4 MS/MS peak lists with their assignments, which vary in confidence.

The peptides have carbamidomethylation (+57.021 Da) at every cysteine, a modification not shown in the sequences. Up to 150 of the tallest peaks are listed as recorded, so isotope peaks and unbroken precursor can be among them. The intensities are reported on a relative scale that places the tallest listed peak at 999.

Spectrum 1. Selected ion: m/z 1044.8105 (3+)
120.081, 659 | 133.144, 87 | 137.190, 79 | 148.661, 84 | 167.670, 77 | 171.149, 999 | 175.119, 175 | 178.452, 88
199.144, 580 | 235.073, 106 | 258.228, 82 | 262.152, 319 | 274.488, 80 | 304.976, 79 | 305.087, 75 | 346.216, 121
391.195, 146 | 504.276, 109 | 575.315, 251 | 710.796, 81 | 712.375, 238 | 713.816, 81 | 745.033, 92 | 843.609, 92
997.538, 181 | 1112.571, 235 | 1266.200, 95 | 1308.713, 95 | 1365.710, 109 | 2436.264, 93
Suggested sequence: VVFSM(+15.99)DGQEQSGEGEGNGPVDATLHAIESR
Probability correct: 90%
Fragment annotation: [(175.119, "y1"), (262.152, "y2"), (391.195, "y3"), (504.276, "y4"), (575.315, "y5"), (712.375, "y6"), (997.538, "y9"), (1112.571, "y10"), (1365.710, "y13"), (199.144, "b2"), (346.216, "b3"), (171.149, "a2"), (235.073, "SM(+15.99) internal"), (120.081, "imm F")]

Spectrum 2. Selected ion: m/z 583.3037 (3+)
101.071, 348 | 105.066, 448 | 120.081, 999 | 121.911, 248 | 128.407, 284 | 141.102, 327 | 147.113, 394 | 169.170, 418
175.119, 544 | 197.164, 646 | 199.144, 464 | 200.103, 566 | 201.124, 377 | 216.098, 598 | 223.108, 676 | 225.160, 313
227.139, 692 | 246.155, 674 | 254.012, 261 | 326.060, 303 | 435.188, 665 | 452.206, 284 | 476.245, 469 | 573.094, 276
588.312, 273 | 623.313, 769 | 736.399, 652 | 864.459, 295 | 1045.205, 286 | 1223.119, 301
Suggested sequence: SQIDNAALAQLFTEAR
Probability correct: 90%
Fragment annotation: [(175.119, "y1"), (246.155, "y2"), (476.245, "y4"), (623.313, "y5"), (736.399, "y6"), (864.459, "y7"), (216.098, "b2"), (101.071, "imm Q"), (120.081, "imm F")]

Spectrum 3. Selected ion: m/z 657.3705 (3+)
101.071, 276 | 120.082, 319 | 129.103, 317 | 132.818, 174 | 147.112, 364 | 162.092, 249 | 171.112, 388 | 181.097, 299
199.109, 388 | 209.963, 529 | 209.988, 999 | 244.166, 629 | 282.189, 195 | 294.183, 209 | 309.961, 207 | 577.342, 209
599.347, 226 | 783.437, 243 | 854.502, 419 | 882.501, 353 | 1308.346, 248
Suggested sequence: RLESLPSVPTLAELGYPK
Probability correct: 90%
Fragment annotation: [(147.112, "y1"), (244.166, "y2"), (577.342, "y5"), (599.347, "b5"), (783.437, "b7"), (882.501, "b8"), (129.103, "y1-H2O")]

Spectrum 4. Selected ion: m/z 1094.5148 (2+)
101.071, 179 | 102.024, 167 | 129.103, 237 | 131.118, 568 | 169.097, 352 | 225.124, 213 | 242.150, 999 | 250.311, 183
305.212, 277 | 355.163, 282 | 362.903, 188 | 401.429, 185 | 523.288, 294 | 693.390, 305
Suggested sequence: LQVDTLDANCDSYGITQFK
Probability correct: 60%
Fragment annotation: [(523.288, "y4"), (693.390, "y6"), (242.150, "b2"), (129.103, "y1-H2O"), (225.124, "b2-NH3"), (101.071, "imm Q")]

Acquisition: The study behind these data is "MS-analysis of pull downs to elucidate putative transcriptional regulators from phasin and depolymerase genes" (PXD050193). organism=Cupriavidus necator H16. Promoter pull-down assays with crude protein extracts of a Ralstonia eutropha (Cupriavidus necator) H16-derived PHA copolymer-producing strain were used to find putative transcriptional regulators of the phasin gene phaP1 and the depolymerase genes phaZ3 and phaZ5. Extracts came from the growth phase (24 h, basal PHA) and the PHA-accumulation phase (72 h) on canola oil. The digestion used trypsin. Spectra were acquired on Q Exactive HF. Fragment peaks have been charge-reduced to 1+ wherever their charge could be determined.